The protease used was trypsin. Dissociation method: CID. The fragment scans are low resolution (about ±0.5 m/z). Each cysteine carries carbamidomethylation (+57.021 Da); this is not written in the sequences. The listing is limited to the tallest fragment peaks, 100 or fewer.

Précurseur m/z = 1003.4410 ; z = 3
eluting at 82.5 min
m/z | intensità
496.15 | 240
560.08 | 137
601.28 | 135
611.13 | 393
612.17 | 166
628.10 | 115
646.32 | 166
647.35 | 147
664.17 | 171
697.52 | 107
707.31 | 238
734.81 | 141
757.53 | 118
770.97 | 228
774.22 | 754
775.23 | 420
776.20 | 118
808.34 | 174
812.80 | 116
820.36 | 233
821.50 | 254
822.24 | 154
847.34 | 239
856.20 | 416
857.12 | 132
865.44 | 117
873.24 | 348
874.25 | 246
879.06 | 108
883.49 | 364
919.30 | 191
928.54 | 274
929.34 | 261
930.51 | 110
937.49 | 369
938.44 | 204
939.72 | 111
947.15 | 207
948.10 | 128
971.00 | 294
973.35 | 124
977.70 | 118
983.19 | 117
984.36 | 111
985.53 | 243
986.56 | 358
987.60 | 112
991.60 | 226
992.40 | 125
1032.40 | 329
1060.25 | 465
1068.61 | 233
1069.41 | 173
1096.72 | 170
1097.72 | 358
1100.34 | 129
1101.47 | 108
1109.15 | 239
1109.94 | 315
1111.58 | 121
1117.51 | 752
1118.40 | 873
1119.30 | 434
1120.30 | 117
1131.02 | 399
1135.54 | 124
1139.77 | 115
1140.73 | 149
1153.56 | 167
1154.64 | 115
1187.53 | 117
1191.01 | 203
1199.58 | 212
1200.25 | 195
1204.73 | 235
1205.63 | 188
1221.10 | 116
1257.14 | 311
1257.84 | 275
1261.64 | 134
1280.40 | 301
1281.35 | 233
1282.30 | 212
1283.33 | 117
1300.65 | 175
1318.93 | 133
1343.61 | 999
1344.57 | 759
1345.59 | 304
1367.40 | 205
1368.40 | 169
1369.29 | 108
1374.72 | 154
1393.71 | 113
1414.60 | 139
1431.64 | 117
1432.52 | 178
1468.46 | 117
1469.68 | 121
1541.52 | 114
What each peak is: 496.15 is y4+; 611.13 is y5+ +D; 774.22 is y6+ +Y; 873.24 is y7+ +V; 1280.40 is y10+ +YDE; 1367.40 is y11+ +S; 1468.46 is y12+ +T; 734.81 is y12++; 808.34 is y13++ +F; 1032.40 is y17++; 601.28 is b5+; 770.97 is b13++; 821.50 is b14++ +T; 1068.61 is b18++; 1118.40 is b19++ +V; 1199.58 is b20++ +Y; 1257.14 is b21++ +D; 1300.65 is b22++ +S; 1431.64 is b24++ +FD; 1100.34 is y9-NH3+; 937.49 is b16-H2O++; 612.17 is y5+ isotope; 775.23 is y6+ isotope; 874.25 is y7+ isotope; 1101.47 is y9-NH3+ isotope; 1281.35 is y10+ isotope; 1368.40 is y11+ isotope
Proposed peptide: MNELLSEEGKDFFTSYDEVYDSFDK, probability 99%
Chemical formula: C134H190N28O49S | Monoisotopic mass: 3007.2957 Da | Precursor mass error: +1.8 ppm | Matched intensity: 32% | Observed mass: 3007.301 Da | Stretches of unproven order: M1-L5, S6-E8, G9-F12, Y16-E18, F23-D24